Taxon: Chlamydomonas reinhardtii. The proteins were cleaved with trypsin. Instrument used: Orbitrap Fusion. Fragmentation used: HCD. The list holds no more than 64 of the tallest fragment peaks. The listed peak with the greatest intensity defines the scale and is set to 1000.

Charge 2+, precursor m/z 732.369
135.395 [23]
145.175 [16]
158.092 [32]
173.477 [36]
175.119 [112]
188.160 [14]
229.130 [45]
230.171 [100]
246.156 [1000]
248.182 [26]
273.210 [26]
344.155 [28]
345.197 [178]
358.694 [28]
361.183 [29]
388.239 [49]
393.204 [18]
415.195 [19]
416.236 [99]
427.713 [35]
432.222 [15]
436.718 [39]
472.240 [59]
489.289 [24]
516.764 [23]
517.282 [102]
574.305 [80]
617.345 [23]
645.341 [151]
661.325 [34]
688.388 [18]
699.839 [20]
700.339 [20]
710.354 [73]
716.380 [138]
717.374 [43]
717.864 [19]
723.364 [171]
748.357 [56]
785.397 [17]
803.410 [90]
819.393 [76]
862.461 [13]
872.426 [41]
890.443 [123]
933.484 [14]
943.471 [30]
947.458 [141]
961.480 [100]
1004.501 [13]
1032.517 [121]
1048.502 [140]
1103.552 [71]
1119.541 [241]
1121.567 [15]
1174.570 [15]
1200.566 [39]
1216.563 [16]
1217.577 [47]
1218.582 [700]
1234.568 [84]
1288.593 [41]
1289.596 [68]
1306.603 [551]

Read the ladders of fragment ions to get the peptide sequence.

The 2+ precursor at m/z 732.369 corresponds to a neutral mass of 1462.723 Da.

The y ladder begins at 19.018 (water plus a proton) and is read from the C-terminus:
y1 175.119: +156.101 = R
y2 246.156: +71.037 = A
y3 361.183: +115.027 = D
y4 432.222: +71.039 = A
y ion 661.325: +229.103 = possibly Q + T (order not shown)
y ion 748.357: +87.032 = S
y ion 819.393: +71.036 = A
y ion 947.458: +128.065 = possibly Q, or A + G (order not shown)
y ion 1048.502: +101.044 = T
y ion 1119.541: +71.039 = A
From the final y ion to the whole peptide (MH+): 344.19 = D with the terminal +229.16

The b-ion series, read from the N-terminus, with a start of 1.007 (one proton):
b1 345.197: +344.190 = D with the terminal +229.16
b2 416.236: +71.039 = A
b3 517.282: +101.046 = T
b4 574.305: +57.023 = G
b5 645.341: +71.036 = A
b6 716.380: +71.039 = A
b7 803.410: +87.030 = S
b8 890.443: +87.033 = S
b9 961.480: +71.037 = A
b10 1032.517: +71.037 = A
b11 1103.552: +71.035 = A
b12 1218.582: +115.030 = D
MH+ minus water minus the last b ion: 227.14 = possibly A + R, or L/I + N, or Q + V (order not shown)

The match is (tmt)-DATGAASSAAADAR (calculated mass 1462.721 Da).

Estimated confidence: high, 99%
Assigned peaks:
y1: 175.119
y2: 246.156
y3: 361.183
y4: 432.222
y7: 661.325
y8: 748.357
y9: 819.393
y11: 947.458
y12: 1048.502
y13: 1119.541
b1: 345.197
b2: 416.236
b3: 517.282
b4: 574.305
b5: 645.341
b6: 716.380
b7: 803.410
b8: 890.443
b9: 961.480
b10: 1032.517
b11: 1103.552
b12: 1218.582
y1-NH3: 158.092
y2-NH3: 229.130
y3-NH3: 344.155
y4-NH3: 415.195
y10-H2O++: 436.718
b7-H2O: 785.397
b8-H2O: 872.426
b9-H2O: 943.471
b12-H2O: 1200.566
a2: 388.239
a3: 489.289
a5: 617.345
a6: 688.388
a9: 933.484
precursor-H2O++: 723.364
cleaved tag: 230.171